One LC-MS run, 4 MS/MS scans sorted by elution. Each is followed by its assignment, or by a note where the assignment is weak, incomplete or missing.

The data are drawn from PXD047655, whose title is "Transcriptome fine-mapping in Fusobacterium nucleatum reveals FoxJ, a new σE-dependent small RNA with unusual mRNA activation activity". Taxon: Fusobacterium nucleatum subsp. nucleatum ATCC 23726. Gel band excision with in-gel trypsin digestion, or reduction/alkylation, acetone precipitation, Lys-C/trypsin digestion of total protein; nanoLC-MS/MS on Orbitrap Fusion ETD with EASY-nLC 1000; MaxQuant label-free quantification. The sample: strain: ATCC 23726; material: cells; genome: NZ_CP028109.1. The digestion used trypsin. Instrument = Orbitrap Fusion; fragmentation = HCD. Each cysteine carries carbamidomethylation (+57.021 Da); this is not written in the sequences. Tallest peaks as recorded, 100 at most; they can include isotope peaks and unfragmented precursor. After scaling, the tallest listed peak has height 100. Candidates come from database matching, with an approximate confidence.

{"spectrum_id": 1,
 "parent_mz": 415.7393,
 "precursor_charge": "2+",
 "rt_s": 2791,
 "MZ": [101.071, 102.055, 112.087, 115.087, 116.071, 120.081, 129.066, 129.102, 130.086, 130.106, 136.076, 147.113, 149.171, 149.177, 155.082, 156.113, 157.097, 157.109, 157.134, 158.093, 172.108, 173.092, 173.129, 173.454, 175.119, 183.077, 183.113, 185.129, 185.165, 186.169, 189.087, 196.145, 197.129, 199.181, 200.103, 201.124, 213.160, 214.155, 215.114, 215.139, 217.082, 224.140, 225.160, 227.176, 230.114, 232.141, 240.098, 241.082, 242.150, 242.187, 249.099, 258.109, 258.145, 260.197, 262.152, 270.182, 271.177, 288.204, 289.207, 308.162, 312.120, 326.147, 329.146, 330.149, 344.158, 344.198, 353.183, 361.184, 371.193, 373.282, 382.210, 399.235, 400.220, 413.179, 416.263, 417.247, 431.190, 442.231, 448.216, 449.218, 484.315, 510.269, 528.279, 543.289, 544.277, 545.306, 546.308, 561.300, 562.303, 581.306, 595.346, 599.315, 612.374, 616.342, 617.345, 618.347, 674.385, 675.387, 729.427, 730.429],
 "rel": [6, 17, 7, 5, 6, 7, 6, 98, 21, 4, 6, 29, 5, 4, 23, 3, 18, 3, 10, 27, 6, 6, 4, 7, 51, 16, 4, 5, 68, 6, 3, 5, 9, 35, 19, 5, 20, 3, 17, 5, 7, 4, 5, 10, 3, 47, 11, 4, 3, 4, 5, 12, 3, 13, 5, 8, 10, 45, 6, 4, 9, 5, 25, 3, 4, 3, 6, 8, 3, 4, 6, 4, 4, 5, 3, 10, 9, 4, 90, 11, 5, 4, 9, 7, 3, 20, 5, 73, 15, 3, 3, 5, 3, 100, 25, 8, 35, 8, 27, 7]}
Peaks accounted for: immonium E = 102.055, immonium R-17 = 112.087, a2 = 129.102, a2 M+1 = 130.106, b2 = 157.097, y1-18 = 157.109, y1-17 = 158.093, y1 = 175.119, y2-17 = 215.114, y2 = 232.141, a3 = 242.187, b3 = 270.182, y3-17 = 344.158, y3 = 361.184, y4-17 = 431.190, y4 = 448.216, y4 M+1 = 449.218, y5-18 = 543.289, y5-17 = 544.277, y5 = 561.300, y5 M+1 = 562.303, y6 = 674.385, y6 M+1 = 675.387
Candidate sequences: {"GVIISEGR": "95%"}
Likely co-fragmented peptide: VLAQEIR [z=2] - b2 = 213.160, y2 = 288.204, y3 = 417.247, y4 = 545.306, y5 = 616.342, y6 = 729.427

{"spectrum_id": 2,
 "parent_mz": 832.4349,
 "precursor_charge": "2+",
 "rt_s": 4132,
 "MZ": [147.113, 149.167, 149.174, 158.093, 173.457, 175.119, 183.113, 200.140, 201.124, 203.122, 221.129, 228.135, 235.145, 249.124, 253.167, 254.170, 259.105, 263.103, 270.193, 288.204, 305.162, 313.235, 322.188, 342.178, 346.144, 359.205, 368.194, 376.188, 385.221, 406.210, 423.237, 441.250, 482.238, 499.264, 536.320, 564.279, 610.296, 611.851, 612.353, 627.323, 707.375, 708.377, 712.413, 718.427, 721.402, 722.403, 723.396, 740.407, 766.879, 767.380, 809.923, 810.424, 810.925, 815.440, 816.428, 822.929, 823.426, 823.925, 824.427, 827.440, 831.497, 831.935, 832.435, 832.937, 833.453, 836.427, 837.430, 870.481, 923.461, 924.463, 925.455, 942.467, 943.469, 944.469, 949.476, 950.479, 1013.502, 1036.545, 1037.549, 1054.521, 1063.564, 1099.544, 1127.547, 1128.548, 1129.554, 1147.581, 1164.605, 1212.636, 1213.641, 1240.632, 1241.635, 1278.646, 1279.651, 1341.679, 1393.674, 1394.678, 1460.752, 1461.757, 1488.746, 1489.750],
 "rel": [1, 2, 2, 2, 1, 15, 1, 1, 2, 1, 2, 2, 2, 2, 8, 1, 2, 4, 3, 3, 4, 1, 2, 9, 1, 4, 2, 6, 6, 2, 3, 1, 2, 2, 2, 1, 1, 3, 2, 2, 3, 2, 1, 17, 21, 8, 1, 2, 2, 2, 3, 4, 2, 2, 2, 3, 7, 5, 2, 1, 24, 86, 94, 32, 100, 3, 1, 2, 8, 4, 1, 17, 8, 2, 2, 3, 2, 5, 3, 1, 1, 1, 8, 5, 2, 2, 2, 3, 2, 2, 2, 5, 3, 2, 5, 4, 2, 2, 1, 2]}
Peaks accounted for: y1-17 = 158.093, y1 = 175.119, int. LS-18 = 183.113, int. NI-28 = 200.140, int. LS = 201.124, int. TF-28 = 221.129, int. NI = 228.135, int. TF = 249.124, b2-17 = 253.167, b2-17 M+1 = 254.170, b2 = 270.193, y2-17 = 305.162, y2 = 322.188, b3-17 = 368.194, b3 = 385.221, y3-17 = 406.210, y3 = 423.237, b4-17 = 482.238, b4 = 499.264, y4 = 536.320, b10^2 = 564.279, b5-17 = 610.296, b5 = 627.323, a6 = 712.413, y6 = 721.402, y6 M+1 = 722.403, b6 = 740.407, y13-17^2 = 766.879, y13-17^2 M+1 = 767.380, precursor-18^2 = 822.929, precursor-17^2 = 823.426, precursor-17^2 M+1 = 823.925, precursor-17^2 M+2 = 824.427, b7 = 827.440, precursor^2 = 831.935, precursor^2 M+1 = 832.435, precursor^2 M+2 = 832.937, y7 = 836.427, y7 M+1 = 837.430, y8 = 923.461, y8 M+1 = 924.463, b8 = 942.467, b8 M+1 = 943.469, b8 M+2 = 944.469, b9 = 1013.502, y9 = 1036.545, y9 M+1 = 1037.549, b10 = 1127.547, b10 M+1 = 1128.548, b10 M+2 = 1129.554, y10-17 = 1147.581, y10 = 1164.605, a11 = 1212.636, a11 M+1 = 1213.641, b11 = 1240.632, b11 M+1 = 1241.635, y11 = 1278.646, y11 M+1 = 1279.651, b12 = 1341.679, y12 = 1393.674, y12 M+1 = 1394.678, a13 = 1460.752, a13 M+1 = 1461.757, b13 = 1488.746, b13 M+1 = 1489.750
Candidate sequences: {"IRDNQLSDANITFR at M+1": "90%"}

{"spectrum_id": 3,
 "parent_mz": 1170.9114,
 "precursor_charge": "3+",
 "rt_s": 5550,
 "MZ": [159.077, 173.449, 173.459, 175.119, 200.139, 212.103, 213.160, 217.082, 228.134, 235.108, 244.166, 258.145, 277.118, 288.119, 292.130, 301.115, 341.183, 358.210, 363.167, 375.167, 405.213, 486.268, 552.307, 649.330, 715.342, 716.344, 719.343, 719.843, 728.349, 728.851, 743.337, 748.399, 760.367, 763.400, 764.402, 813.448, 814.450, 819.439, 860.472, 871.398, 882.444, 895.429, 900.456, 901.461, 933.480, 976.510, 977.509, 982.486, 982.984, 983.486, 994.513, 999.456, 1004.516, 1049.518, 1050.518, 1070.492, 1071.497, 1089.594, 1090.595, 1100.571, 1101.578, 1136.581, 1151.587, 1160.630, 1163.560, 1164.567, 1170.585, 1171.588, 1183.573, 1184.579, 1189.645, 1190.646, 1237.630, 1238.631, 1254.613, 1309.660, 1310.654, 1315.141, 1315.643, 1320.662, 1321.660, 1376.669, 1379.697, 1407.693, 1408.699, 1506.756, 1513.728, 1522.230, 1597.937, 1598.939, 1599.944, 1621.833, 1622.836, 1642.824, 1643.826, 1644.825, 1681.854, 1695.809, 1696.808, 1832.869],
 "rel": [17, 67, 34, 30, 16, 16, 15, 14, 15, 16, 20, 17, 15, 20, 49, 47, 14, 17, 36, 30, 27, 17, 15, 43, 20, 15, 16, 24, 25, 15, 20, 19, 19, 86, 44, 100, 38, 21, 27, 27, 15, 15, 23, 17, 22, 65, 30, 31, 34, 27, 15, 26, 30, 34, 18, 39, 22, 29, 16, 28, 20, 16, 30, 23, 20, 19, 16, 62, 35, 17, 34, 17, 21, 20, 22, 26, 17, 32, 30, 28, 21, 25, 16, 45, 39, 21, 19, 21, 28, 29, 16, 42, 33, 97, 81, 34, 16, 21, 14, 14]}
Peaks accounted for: no ion series assigned
Candidate sequences: unidentified
Part of the spectrum fits: LSFEEHQQALANSFVISNDAAHSIHPNYLEK [z=3] - b6 = 743.337, y6 = 763.400, b7 = 871.398, y7 = 900.456, b8 = 999.456, b9 = 1070.492, y9 = 1100.571, b10 = 1183.573, y10 = 1237.630, b11 = 1254.613, y12 = 1379.697, y15 = 1695.809

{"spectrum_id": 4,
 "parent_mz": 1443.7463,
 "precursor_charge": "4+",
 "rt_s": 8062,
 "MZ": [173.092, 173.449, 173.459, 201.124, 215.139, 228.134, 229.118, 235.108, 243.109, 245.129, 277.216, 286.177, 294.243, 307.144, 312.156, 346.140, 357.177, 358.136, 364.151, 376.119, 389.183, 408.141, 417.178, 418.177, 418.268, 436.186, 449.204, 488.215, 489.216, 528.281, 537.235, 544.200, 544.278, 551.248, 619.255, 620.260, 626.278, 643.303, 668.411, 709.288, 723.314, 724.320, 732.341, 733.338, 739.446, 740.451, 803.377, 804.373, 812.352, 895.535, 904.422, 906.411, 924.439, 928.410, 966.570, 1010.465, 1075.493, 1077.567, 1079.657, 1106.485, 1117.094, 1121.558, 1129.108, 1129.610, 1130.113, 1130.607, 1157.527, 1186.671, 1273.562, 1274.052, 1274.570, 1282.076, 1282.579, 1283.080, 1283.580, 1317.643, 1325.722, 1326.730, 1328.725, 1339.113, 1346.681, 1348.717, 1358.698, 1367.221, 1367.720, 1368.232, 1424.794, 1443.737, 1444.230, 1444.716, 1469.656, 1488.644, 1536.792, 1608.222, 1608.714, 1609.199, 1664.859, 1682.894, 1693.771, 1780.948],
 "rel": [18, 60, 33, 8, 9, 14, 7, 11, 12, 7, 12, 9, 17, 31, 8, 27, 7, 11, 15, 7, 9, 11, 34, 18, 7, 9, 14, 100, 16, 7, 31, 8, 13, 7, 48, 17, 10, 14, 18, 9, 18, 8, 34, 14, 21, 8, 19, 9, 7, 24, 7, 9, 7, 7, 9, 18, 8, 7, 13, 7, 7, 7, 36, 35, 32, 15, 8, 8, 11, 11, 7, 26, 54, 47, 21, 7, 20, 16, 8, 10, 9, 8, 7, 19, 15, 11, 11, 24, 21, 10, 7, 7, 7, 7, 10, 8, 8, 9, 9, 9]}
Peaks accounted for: no ion series assigned
Candidate sequences: no peptide assigned